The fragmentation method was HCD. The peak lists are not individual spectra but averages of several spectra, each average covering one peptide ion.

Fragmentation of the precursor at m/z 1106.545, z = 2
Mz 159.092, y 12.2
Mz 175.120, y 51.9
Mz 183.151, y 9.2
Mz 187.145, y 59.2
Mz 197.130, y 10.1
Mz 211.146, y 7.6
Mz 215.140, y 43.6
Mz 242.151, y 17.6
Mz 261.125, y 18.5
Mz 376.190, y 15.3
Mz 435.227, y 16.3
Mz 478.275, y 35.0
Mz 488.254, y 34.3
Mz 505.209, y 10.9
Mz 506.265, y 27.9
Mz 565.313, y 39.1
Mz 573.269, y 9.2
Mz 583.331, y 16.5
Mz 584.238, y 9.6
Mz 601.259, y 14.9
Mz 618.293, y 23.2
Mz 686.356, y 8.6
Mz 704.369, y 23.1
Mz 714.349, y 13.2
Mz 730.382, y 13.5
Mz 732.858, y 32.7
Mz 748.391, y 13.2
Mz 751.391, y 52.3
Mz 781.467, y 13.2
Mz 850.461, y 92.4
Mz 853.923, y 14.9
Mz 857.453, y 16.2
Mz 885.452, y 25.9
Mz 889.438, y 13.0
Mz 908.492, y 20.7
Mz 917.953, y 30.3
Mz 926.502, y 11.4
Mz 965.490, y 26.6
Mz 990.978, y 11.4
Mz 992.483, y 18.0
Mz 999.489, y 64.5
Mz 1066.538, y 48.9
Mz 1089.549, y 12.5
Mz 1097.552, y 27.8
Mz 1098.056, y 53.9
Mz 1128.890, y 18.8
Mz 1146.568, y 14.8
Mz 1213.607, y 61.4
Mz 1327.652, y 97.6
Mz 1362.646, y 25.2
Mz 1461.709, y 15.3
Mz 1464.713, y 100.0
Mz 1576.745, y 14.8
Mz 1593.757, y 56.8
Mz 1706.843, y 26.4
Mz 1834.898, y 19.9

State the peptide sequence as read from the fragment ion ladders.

The neutral mass is 2211.075 Da for the 2+ precursor at m/z 1106.545.

y series | from C-terminus | start H2O + H+ (19.018):
y1 175.120: +156.102 = R
y? 565.313: +390.193 = an unread stretch
y? 751.391: +186.078 = W
y? 850.461: +99.070 = V
y? 965.490: +115.029 = D
y? 1066.538: +101.048 = T
y? 1213.607: +147.069 = F
y? 1327.652: +114.045 = N
y? 1464.713: +137.061 = H
y? 1593.757: +129.044 = E
y? 1706.843: +113.086 = L/I
y? 1834.898: +128.055 = a gap, perhaps Q, or A + G
The gap from the last y ion to the whole peptide (MH+) is 377.18, which corresponds to an unread stretch

b ions in order from the N-terminus, measured from a proton (1.007):
b2 215.140: +214.133 = a gap, perhaps L/I + T
b4 435.227: +220.087 = a gap, perhaps G + Y
b5 506.265: +71.038 = A
b7 748.391: +242.126 = a gap, perhaps E + L/I, or K + N
b8 885.452: +137.061 = H
b9 999.489: +114.037 = N
b10 1146.568: +147.079 = F
b12 1362.646: +216.078 = a gap, perhaps C + L/I, or D + T, or E + S
b13 1461.709: +99.063 = V

From b 215.140, y 1834.898 and the neutral mass: 163.05 = Y
From b 435.227, y 1834.898 and the neutral mass: 57.03 = G

From these steps alone: (214.133 Da)YGALEHNFTDVW(390.193 Da)R. L = Leu or Ile.

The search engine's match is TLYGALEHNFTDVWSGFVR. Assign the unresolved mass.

TL weighs 214.132, for the gap of 214.133.
SGFV weighs 390.190, for the gap of 390.193.
The whole peptide comes to 2211.075 Da, against 2211.075 measured.

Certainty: 0.99
Peak identities:
y12: 1464.713
y11: 1327.652
y7: 850.461
b9: 999.489
y10: 1213.607
a2: 187.145
y13: 1593.757
precursor-H2O++ isotope: 1098.056
y6: 751.391
y1: 175.120
y9: 1066.538
b2: 215.140
y5: 565.313
a5: 478.275
b5-H2O: 488.254
y12++: 732.858
y16++: 917.953
b5: 506.265
precursor-H2O++: 1097.552
y8: 965.490
y14: 1706.843
b8: 885.452
b12: 1362.646
y16: 1834.898
int. GAL: 242.151
b4: 435.227
a8: 857.453
b13: 1461.709
y14++: 853.923
b10: 1146.568
b7-H2O: 730.382
b7: 748.391
y15++: 889.438
imm(W): 159.092
y17-NH3++: 990.978
b2-H2O: 197.130